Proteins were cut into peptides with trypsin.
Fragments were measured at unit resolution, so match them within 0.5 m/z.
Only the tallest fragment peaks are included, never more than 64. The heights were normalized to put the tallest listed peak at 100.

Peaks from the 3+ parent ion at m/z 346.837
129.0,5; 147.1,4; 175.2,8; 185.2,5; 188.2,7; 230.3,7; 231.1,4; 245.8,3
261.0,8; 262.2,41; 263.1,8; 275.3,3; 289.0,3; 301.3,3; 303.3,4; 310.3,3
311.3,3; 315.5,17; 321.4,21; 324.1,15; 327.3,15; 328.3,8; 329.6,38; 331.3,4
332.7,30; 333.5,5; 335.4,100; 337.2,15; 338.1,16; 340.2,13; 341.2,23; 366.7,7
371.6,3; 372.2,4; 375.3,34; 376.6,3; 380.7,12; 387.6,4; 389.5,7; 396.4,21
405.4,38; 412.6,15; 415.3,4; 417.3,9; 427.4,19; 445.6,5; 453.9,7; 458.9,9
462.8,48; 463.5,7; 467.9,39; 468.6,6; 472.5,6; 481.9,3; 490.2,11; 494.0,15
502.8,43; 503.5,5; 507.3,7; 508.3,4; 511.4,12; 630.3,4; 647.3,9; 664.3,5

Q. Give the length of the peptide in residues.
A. It has 8 residues.

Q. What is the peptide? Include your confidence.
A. NDRYDLSR
Estimated confidence: high, 99%

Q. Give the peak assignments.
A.
| m/z | ion |
|---|---|
| 175.2 | y1 |
| 245.8 | y4²⁺ |
| 262.2 | y2 |
| 275.3 | b4²⁺ |
| 327.3 | y5²⁺ |
| 332.7 | b5²⁺ |
| 341.2 | precursor-H2O³⁺ |
| 375.3 | y3 |
| 396.4 | y6-H2O²⁺ |
| 405.4 | y6²⁺ |
| 462.8 | y7²⁺ |
| 490.2 | y4 |
| 664.3 | b5 |